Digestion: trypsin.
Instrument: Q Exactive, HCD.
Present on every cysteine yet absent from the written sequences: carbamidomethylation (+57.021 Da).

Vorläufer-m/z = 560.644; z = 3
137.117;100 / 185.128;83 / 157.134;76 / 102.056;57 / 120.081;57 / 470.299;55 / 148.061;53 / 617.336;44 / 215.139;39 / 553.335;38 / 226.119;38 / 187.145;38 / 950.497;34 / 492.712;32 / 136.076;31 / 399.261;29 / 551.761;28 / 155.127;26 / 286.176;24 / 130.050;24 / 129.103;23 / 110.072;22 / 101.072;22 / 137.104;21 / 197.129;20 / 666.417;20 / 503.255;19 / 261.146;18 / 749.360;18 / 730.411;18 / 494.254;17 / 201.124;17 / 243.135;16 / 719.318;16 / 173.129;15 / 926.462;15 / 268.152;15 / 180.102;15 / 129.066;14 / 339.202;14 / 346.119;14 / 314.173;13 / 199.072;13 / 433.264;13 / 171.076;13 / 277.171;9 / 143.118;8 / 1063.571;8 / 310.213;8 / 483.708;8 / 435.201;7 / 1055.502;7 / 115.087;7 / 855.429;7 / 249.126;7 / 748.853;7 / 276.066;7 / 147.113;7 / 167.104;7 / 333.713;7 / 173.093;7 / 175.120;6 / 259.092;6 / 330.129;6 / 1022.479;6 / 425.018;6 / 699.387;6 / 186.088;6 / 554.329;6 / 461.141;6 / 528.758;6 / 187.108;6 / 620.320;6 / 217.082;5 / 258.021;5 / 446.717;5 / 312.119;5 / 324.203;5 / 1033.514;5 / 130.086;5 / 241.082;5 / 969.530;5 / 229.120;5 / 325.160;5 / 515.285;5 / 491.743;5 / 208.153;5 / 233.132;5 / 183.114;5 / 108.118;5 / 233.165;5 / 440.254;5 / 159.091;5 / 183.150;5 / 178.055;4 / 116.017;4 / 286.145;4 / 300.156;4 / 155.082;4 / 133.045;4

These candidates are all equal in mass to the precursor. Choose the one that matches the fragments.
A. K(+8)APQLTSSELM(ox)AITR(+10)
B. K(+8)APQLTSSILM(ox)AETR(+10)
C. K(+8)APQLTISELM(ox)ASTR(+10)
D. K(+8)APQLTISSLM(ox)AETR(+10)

The answer is A, K(+8)APQLTSSELM(ox)AITR(+10). b and y ions matched to peaks: 12 for A, 6 for B, 7 for C and 6 for D.

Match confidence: 99%
Matched peaks: 101.07 Q immonium; 102.06 E immonium; 185.13 y1; 208.15 b2; 286.18 y2; 324.20 b6^2; 399.26 y3; 433.26 b4; 470.30 y4; 553.34 y5-CH4SO; 617.34 y5; 666.42 y6-CH4SO; 730.41 y6; 950.50 b9; 969.53 y9-CH4SO; 1033.51 y9; 1063.57 b10